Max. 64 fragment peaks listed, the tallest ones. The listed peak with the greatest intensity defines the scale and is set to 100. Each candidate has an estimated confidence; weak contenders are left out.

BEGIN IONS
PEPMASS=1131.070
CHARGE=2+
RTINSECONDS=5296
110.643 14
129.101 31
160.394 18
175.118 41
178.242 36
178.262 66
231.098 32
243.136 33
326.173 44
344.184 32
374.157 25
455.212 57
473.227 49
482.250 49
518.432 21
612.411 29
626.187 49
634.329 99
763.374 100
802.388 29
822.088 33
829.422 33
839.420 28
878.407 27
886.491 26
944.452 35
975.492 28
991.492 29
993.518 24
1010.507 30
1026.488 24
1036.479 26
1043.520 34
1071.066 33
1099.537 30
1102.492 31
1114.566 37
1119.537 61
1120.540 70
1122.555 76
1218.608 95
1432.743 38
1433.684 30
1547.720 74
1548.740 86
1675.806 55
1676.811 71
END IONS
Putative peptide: ELTEIKDDVVQLDEPQFSR
Est. probability: 99%
Other candidates: none found
Modified residues: none; Formula: C98H157N25O36; Calculated mass: 2260.1223 Da; Bond coverage: 14 of 18; Termini: one end was not made by the enzyme
Labelled peaks:
mz,ion
175.118,y1
231.098,int(TE)
243.136,b2
326.173,b3-H2O
344.184,b3
455.212,b4-H2O
473.227,b4
634.329,y5
763.374,y6
829.422,b7
878.407,y7
944.452,b8
991.492,y8
1026.488,b9-NH3
1043.520,b9
1119.537,y9
1120.540,y9 13C
1122.555,parent-NH3^2
1218.608,y10
1547.720,y13
1675.806,y14
1676.811,y14 13C

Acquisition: Sample details: organism: Saccharomyces cerevisiae. Digestion enzyme: trypsin. Fragmentation = HCD.